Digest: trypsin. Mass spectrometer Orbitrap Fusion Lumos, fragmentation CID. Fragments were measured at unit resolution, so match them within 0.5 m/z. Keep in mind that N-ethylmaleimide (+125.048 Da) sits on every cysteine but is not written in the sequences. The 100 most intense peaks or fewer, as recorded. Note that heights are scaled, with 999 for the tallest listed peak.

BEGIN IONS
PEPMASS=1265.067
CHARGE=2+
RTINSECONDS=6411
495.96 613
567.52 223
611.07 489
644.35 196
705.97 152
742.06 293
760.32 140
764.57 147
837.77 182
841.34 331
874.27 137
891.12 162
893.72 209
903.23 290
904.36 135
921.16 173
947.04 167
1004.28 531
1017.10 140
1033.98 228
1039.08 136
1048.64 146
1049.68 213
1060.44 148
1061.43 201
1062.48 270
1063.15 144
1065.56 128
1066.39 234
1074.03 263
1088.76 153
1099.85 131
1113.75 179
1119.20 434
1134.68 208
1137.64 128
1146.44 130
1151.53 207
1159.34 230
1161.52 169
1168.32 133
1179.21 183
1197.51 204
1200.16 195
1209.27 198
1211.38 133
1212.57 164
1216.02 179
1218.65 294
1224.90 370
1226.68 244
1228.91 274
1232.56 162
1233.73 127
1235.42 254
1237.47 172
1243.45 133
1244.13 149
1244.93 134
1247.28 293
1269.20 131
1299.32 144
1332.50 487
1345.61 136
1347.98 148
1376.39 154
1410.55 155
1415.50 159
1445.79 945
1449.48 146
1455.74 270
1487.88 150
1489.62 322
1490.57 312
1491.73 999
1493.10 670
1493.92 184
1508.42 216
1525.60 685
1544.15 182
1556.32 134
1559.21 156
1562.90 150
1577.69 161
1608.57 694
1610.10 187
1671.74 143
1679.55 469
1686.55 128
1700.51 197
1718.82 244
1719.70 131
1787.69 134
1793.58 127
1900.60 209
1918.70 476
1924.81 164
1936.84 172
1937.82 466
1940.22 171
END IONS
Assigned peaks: 495.96 y3+; 611.07 y4+; 742.06 y5+; 841.34 y6+; 1004.28 y7+; 1119.20 y8+; 1332.50 y10+; 1445.79 y11+; 1608.57 y12+; 1679.55 y13+; 1793.58 y14+; 1937.82 y16+; 921.16 b9+; 1197.51 b11+; 1410.55 b13+; 1525.60 b14+; 1787.69 b16+; 1918.70 b17+; 903.23 b9-H2O+; 1066.39 b10-H2O+; 1508.42 b14-NH3+; 1900.60 b17-H2O+
Likeliest peptide: YPTETGSNAYLNVDYVMN[+0.9840]YWK (probable, 90%)
Monoisotopic mass: 2528.1206 Da
Matched intensity: 36%
Backbone bonds with an ion: 12 of 20
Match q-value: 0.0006